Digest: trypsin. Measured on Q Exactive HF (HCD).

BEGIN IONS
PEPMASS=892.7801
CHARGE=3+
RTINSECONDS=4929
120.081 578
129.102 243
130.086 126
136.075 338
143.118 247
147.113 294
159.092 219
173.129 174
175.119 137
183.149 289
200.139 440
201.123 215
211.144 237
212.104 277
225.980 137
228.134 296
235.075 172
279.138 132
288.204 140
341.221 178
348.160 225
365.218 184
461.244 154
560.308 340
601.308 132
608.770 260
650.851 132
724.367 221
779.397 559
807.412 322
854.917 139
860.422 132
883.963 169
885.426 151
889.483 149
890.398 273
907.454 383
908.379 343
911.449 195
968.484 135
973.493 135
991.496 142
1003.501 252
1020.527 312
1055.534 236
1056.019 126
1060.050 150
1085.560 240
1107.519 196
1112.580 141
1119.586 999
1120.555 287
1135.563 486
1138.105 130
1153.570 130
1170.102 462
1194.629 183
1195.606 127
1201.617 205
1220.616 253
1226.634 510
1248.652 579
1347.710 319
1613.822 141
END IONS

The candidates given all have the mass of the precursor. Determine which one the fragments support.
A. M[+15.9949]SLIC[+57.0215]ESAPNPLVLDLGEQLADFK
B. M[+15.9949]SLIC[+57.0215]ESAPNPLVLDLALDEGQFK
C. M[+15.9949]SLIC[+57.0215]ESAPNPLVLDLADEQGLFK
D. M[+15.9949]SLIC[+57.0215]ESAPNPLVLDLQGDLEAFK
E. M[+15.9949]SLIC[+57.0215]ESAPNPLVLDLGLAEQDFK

D, namely M[+15.9949]SLIC[+57.0215]ESAPNPLVLDLQGDLEAFK. Series b and y, matched ions: 10 for A, 10 for B, 10 for C, 12 for D and 10 for E.

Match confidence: almost certain, 99%
Identified fragments:
ion	m/z
y1	147.113
y3	365.218
y7	779.397
y8	907.454
y9	1020.527
y10	1135.563
y11	1248.652
y12	1347.710
b2	235.075
b3	348.160
b4	461.244
b8	908.379
y1-H2O	129.102
y1-NH3	130.086
y9-NH3	1003.501
F immonium	120.081